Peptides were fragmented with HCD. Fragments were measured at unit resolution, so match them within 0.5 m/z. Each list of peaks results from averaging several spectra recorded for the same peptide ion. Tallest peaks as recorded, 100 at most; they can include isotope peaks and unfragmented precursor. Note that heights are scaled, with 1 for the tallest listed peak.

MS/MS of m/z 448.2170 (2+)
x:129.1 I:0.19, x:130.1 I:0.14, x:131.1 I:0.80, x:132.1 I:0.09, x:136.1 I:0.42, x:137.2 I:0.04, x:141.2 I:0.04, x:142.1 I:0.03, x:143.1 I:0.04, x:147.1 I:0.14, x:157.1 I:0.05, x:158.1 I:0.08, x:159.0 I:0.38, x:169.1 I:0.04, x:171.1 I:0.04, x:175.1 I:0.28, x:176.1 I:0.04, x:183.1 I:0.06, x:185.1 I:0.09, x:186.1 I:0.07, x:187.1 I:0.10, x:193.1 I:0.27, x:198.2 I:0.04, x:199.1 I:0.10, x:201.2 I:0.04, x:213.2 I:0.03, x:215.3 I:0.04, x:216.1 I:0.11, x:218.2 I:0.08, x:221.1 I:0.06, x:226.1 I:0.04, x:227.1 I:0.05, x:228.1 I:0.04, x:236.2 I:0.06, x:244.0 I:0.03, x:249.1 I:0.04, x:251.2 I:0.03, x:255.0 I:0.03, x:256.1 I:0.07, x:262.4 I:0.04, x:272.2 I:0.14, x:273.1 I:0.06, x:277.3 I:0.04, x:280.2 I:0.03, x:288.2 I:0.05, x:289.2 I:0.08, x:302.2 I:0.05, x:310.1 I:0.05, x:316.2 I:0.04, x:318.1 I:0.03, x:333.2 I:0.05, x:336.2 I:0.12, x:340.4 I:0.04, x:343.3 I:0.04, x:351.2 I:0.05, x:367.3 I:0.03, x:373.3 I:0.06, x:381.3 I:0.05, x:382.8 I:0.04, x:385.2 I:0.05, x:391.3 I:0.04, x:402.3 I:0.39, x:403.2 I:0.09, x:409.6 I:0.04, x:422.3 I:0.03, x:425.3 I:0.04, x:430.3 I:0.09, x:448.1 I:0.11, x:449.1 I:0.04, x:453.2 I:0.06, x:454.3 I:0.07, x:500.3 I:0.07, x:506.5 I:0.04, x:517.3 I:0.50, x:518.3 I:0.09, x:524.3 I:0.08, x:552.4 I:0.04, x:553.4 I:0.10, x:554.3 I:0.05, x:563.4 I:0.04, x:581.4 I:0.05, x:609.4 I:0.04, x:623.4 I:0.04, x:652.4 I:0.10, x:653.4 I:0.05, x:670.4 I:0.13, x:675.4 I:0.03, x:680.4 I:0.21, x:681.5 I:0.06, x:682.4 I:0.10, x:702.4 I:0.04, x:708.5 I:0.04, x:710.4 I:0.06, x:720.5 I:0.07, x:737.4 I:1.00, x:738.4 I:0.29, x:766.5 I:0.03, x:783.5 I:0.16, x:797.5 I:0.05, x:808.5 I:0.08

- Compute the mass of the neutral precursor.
  Multiplying (m/z − 1.00728) by 2 gives a neutral mass of 894.419 Da.

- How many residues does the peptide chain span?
  8 residues.

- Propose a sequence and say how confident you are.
  SAGYDLNR (0.99)

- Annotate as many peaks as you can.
  131.1 a2 | 136.1 immonium Y | 141.2 b2-H2O | 157.1 y1-H2O | 158.1 y1-NH3 | 159.0 b2 | 175.1 y1 | 198.2 b3-H2O | 199.1 b3-NH3 | 216.1 b3 | 272.2 y2-NH3 | 289.2 y2 | 402.3 y3 | 403.2 y3 13C | 517.3 y4 | 518.3 y4 13C | 680.4 y5 | 681.5 y5 13C | 737.4 y6 | 738.4 y6 13C | 808.5 y7

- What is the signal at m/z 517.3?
  Identity of m/z 517.3: y4 - the last 4 residues (DLNR), charge 1+.

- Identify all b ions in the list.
  b2 and b3.

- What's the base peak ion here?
  m/z 737.4 is assigned as y6, that is, the last 6 residues (GYDLNR), charge 1+.